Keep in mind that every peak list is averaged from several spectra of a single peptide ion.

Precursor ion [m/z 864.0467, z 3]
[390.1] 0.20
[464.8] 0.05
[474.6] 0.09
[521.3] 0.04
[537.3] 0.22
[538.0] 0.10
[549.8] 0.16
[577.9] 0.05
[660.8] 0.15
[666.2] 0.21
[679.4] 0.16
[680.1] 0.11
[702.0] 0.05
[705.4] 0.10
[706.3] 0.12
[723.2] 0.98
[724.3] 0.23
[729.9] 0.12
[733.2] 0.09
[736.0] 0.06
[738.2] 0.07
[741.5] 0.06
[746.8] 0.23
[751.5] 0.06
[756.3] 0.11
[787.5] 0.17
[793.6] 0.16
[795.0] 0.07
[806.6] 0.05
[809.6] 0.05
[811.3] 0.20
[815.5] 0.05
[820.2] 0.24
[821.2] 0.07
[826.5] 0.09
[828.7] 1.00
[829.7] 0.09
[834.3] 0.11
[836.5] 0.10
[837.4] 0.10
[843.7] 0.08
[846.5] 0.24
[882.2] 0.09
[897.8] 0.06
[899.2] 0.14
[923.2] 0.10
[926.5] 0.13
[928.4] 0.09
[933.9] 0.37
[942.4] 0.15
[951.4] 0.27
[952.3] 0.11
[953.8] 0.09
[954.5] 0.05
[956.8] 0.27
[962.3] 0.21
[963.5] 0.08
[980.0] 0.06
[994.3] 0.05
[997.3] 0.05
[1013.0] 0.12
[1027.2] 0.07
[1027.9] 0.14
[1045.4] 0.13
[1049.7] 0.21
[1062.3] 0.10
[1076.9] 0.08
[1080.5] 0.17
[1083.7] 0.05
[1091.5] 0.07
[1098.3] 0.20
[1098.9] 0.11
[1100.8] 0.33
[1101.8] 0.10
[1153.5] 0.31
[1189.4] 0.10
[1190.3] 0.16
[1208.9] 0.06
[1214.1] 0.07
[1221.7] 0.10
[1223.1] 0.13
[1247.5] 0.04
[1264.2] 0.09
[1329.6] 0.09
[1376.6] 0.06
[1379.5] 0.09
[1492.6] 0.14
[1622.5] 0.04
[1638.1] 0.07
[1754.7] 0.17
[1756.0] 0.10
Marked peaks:
- y3, 390.1
- y4, 537.3
- y9^2, 549.8
- y5, 666.2
- b8, 679.4
- y6-17, 706.3
- y6, 723.2
- y6+i, 724.3
- b15^2, 746.8
- b16-18^2, 811.3
- b16^2, 820.2
- y7, 836.5
- y14^2, 846.5
- b10, 899.2
- y15^2, 928.4
- y8, 951.4
- y8+i, 952.3
- b19-18^2, 953.8
- y16^2, 956.8
- b20^2, 1027.9
- y18^2, 1049.7
- y9-18, 1080.5
- y9, 1098.3
- b21^2, 1100.8
- b14, 1379.5
- b15, 1492.6
- b17, 1754.7
Peptide: GASGGYSVGYDSYDLFDLGEFDQK
Confidence: 99%
Theoretical neutral mass: 2589.1183 Da; Explained intensity: 45%; Backbone bonds with an ion: 12 of 23; From protein: Cytoplasmic alpha-amylase (amyA, P26612); Order taken from the database: G1-Y6, S7-V8, D11-D14, D22-K24

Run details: Biological source: Escherichia coli. Frag. method: CID. Fragment masses are of low resolution, good to about 0.5 m/z.